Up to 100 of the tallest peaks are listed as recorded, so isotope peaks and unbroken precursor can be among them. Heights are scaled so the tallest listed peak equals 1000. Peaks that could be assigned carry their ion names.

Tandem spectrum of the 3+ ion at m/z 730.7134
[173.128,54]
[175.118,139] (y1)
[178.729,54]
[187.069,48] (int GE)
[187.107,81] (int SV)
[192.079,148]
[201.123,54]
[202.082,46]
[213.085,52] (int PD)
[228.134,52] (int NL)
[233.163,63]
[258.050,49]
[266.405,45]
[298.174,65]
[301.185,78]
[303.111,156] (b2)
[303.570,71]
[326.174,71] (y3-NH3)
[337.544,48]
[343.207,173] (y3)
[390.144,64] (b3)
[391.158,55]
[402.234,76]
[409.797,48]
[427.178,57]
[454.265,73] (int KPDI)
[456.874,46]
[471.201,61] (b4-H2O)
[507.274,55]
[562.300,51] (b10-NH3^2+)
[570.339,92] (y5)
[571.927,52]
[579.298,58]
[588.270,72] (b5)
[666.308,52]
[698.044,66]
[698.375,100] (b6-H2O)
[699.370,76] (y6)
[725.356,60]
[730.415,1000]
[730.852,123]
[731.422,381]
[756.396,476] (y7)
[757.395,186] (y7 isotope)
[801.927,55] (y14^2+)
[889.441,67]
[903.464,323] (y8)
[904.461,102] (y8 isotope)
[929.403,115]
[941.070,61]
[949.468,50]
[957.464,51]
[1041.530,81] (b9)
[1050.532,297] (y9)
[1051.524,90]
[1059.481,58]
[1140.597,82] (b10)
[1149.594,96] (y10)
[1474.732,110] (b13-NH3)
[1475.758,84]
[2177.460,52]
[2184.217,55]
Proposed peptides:
1. C[+71.0371]QSVVKPDIVFFGENLPAR: strong
PTMs: propionamide on C1; Elemental formula: C99H156N26O28S; Explained intensity: 47%; Protein: NAD-dependent protein deacetylase sirtuin-2 (SIRT2, F6QK60); Protein's organism: Bos taurus; Residues the ladder does not order: C1-Q2, K6-I9, N15-L16, P17-A18

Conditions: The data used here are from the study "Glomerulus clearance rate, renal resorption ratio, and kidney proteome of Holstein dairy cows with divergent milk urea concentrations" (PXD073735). Sample: Bos taurus. Digestion enzyme: trypsin. Data were collected on Q Exactive HF.